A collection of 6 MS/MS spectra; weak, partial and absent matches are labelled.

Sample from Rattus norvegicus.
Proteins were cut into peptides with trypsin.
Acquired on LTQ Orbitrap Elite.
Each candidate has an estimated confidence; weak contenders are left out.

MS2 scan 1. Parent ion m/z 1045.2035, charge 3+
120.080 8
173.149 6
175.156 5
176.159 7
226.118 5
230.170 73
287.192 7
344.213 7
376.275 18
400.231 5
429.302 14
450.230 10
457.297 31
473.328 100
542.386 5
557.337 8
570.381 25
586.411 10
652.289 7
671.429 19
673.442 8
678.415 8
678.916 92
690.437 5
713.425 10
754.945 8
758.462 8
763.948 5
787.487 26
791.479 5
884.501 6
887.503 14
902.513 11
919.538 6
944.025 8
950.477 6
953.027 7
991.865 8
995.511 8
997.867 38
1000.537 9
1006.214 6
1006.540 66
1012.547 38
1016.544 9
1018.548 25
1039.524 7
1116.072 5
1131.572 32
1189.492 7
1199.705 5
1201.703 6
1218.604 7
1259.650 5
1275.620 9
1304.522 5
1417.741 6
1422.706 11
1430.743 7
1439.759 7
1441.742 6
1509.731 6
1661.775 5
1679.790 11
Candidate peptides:
  (+229.16)-GGLLTSEEDSGFSTS(+79.97)PK(+229.16)DNSLPK(+229.16), probability 98%
Explained peaks:
473.328  y2
678.916  y8++
230.170  cleaved tag
1012.547  precursor-H3PO4+++
1131.572  b9
457.297  b3
787.487  y5
570.381  b4
671.429  b5
376.275  y1
429.302  a3
887.503  b7
1679.790  b15-H3PO4
1422.706  b12
902.513  y6
586.411  y3
713.425  y9-H3PO4++
1016.544  b8
1275.620  b11
758.462  b6
120.080  immonium F
673.442  y4
344.213  b2
953.027  y14-H3PO4++
287.192  b1
1218.604  b10
1039.524  precursor-NH3+++
884.501  y6-H2O
1509.731  b13
542.386  a4
763.948  y10-H3PO4++

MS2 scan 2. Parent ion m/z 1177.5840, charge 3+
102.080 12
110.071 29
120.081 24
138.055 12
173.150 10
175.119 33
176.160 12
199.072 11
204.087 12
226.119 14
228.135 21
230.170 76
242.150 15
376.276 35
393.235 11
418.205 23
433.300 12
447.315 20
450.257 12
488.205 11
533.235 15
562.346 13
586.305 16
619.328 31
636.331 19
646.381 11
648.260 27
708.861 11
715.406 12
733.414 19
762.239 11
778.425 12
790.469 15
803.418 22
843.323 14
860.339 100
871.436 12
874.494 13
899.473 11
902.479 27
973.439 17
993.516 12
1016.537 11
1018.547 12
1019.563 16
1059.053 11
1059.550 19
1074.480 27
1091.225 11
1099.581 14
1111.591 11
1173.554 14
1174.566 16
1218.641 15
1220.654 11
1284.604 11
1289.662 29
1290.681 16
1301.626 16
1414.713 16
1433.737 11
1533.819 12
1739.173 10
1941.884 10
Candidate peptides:
  (+229.16)-TNSSPSVNTTASGVEDLNIIQVTIPDDDNER, probability 90%
Explained peaks:
860.339  y7
230.170  cleaved tag
175.119  y1
619.328  b4
1289.662  b11
1074.480  y9
648.260  y5
902.479  b7
418.205  y3
803.418  b6
973.439  y8
1414.713  y12
1301.626  y11
1174.566  y10 M+1
533.235  y4
1218.641  b10
1173.554  y10
1099.581  b9-H2O
843.323  y7-NH3
874.494  a7
1284.604  y11-NH3
1433.737  b13
1016.537  b8

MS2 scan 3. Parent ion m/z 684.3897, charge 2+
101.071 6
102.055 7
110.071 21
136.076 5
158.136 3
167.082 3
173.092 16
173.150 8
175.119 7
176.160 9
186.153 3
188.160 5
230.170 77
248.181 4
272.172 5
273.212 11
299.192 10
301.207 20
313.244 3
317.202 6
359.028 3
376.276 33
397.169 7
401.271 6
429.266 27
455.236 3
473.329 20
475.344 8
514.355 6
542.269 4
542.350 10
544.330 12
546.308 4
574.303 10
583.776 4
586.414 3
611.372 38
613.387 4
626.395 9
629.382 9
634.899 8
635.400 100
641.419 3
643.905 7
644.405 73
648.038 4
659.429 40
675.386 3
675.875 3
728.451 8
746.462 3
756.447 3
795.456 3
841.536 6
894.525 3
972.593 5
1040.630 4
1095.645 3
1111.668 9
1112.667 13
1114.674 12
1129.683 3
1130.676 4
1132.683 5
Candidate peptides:
  (+229.16)-AQLS(+79.97)PSVK(+229.16), probability 99%
Explained peaks:
635.400  precursor-H3PO4++
230.170  cleaved tag
659.429  y4
611.372  b4-H3PO4
376.276  y1
429.266  b2
301.207  b1
273.212  a1
542.350  b3
728.451  y5-H3PO4
475.344  y2
101.071  immonium Q
401.271  a2
841.536  y6-H3PO4
514.355  a3
641.419  y4-H2O
894.525  b7-H3PO4
795.456  b6-H3PO4
675.386  precursor-H2O++
675.875  precursor-NH3++

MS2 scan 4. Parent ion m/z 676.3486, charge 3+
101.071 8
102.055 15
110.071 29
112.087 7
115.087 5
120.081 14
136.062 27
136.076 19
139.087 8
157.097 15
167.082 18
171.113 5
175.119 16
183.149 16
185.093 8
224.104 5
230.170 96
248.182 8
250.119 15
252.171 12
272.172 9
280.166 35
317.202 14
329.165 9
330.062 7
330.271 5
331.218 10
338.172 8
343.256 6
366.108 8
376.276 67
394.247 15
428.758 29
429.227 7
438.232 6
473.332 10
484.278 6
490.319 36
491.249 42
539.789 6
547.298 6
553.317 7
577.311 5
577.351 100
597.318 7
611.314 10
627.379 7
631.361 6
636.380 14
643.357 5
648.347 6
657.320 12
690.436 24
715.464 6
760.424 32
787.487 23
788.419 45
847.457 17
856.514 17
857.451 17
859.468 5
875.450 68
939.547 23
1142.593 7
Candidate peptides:
  (+229.16)-TC(+57.02)PSLSPTS(+79.97)PLSNK(+229.16), probability 98%
Explained peaks:
577.351  y3
230.170  cleaved tag
875.450  b6
376.276  y1
788.419  b5
491.249  b2
490.319  y2
760.424  a5
428.758  y6-H3PO4++
690.436  y4
787.487  y5
167.082  int. PS-H2O
847.457  a6
856.514  y6-H3PO4
394.247  y5++
157.097  int. PS-CO
657.320  b4-H2O
611.314  y9-H2O++
331.218  b1
366.108  int. PTS(+79.97)
185.093  int. PS

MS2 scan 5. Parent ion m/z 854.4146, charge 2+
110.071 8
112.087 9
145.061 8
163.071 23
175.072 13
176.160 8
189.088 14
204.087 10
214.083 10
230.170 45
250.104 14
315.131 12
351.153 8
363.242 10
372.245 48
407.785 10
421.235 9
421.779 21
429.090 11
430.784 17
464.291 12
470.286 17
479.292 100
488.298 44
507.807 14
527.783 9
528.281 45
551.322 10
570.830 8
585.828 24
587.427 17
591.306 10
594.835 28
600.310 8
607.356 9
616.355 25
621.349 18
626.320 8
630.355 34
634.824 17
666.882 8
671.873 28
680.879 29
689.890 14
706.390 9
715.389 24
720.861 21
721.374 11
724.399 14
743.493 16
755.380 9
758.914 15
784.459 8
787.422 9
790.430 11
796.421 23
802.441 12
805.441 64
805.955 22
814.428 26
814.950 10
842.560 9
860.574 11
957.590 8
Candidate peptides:
  (+229.16)-EELFGES(+79.97)SSGK(+229.16), probability 80%
  (+229.16)-EELFGESS(+79.97)SGK(+229.16), probability 5%
Too few site-determining ions to place the modification firmly.
Explained peaks, assuming the first:
805.441  b5
230.170  cleaved tag
607.356  y4
787.422  b5-H2O
626.320  y10-H3PO4++

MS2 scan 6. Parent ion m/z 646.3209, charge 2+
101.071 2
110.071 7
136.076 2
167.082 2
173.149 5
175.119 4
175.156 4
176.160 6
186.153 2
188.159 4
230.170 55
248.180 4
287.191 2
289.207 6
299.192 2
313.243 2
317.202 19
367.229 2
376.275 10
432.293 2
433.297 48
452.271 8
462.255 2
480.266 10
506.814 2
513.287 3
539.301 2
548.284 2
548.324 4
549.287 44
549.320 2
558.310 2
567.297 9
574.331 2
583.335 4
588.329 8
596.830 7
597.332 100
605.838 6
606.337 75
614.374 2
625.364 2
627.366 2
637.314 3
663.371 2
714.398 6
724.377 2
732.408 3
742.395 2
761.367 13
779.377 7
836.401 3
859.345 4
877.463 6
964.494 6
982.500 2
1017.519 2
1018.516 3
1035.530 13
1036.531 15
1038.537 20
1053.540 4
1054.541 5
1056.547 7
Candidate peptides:
  (+229.16)-SYS(+79.97)PDGK(+229.16), probability 99%
Explained peaks:
597.332  precursor-H3PO4++
230.170  cleaved tag
433.297  y2
549.287  b3-H3PO4
317.202  b1
761.367  b5-H3PO4
376.275  y1
480.266  b2
452.271  a2
289.207  a1
714.398  y5-H3PO4
877.463  y6-H3PO4
548.324  y3
859.345  b5
637.314  precursor-H2O++
627.366  y4-H2O
136.076  immonium Y
462.255  b2-H2O